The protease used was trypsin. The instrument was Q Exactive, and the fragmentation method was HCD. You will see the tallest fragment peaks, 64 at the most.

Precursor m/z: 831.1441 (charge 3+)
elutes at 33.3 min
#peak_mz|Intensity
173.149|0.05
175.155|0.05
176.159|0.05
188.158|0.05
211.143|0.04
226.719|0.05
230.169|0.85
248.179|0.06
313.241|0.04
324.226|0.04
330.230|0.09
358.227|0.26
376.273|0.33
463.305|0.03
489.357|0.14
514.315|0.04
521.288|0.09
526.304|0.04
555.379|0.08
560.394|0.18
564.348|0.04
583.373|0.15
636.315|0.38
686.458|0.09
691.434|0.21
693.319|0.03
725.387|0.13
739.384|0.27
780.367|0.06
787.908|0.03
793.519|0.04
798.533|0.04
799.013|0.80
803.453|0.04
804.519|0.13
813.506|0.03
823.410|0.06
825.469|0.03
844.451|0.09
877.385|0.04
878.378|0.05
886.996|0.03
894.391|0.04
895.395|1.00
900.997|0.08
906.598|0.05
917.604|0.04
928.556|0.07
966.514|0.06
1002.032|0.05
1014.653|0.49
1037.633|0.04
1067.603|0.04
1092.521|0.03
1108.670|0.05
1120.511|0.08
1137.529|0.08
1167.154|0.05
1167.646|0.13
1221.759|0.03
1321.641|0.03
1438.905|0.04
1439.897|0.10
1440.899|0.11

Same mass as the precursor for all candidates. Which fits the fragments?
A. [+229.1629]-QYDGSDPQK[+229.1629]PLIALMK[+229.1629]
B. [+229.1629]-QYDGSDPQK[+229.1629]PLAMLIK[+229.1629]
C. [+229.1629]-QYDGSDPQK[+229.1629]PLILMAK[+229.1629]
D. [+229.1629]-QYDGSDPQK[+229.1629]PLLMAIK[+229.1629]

D. The b and y ions that match come to 20 for A, 20 for B, 20 for C and 23 for D.

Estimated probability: 99%
Assignments: internal PL (211.143), cleaved tag (230.169), internal PLL (324.226), a1 (330.230), b1 (358.227), y1 (376.273), y2 (489.357), b2 (521.288), internal PLLMA (526.304), y3 (560.394), internal PQK[+229.1629] (583.373), b3 (636.315), y8^2 (686.458), y4 (691.434), b9^2 (739.384), b5 (780.367), b10^2 (787.908), internal PQK[+229.1629]PL (793.519), y10^2 (799.013), y5 (804.519), precursor-NH3^3 (825.469), b11^2 (844.451), b6-H2O (877.385), b6-H2O iso1 (878.378), b6 (895.395), b12^2 (900.997), internal PQK[+229.1629]PLL (906.598), y6 (917.604), y13^2 (928.556), b13^2 (966.514), b14^2 (1002.032), y7 (1014.653), y15^2 (1067.603), a8 (1092.521), b8 (1120.511)